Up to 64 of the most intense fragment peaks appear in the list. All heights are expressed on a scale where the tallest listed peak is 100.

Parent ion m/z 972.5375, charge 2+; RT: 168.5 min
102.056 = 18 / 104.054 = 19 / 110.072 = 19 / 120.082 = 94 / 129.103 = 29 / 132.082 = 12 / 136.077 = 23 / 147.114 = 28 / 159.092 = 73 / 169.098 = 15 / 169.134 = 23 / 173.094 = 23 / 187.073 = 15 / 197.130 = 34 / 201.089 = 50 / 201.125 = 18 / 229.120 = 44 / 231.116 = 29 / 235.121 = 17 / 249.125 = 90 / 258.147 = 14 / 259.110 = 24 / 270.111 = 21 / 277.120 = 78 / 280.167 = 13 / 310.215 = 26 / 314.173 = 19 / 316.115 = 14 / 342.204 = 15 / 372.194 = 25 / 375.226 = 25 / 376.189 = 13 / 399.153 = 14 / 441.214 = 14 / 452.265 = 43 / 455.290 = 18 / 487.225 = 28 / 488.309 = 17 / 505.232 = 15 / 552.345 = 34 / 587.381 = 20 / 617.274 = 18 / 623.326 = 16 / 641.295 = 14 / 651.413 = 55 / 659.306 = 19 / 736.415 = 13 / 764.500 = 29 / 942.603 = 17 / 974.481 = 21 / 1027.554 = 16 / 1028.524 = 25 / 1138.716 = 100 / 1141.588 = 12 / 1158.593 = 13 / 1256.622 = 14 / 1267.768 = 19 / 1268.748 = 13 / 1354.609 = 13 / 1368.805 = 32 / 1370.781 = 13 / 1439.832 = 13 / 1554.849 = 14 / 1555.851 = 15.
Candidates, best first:
- EFLDATEPVLLEVIVEK, 99%
Modified residues: none
Calculated monoisotopic mass: 1943.0503 Da
Mass error: +5.2 ppm
Matched intensity: 60%
Bond coverage: 9 of 16
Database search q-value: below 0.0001
Taxon: Candida albicans
Measured neutral mass: 1943.060 Da
Stretches of unproven order: E1-F2, L3-D4, P8-E12, V15-E16
Peak identities: 1138.716 y10; 120.082 imm(F); 249.125 a2; 277.120 b2; 651.413 internal PVLLEV; 229.120 internal LD; 197.130 internal PV; 552.345 internal PVLLE; 1368.805 y12; 129.103 y1-H2O; 147.114 y1; 487.225 b4-H2O; 310.215 internal PVL; 375.226 y3; 372.194 b3-H2O; 259.110 b2-H2O; 173.094 internal AT; 169.134 internal PV-CO; 587.381 y5; 1267.768 y11; 659.306 b6-H2O; 201.125 internal LD-CO; 102.056 a1; 455.290 internal VLLE; 488.309 y4; 187.073 internal DA; 342.204 internal LEV; 505.232 b4; 258.147 y2-H2O; 376.189 internal FLD; 1439.832 y13

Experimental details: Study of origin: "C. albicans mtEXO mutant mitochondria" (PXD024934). Sample origin: Candida albicans. Recorded for this sample: material: isolated mitochondria; extract: FASP trypsin digest. Proteolytic enzyme: trypsin. The instrument in this experiment was LTQ Orbitrap Elite; ions were fragmented by HCD.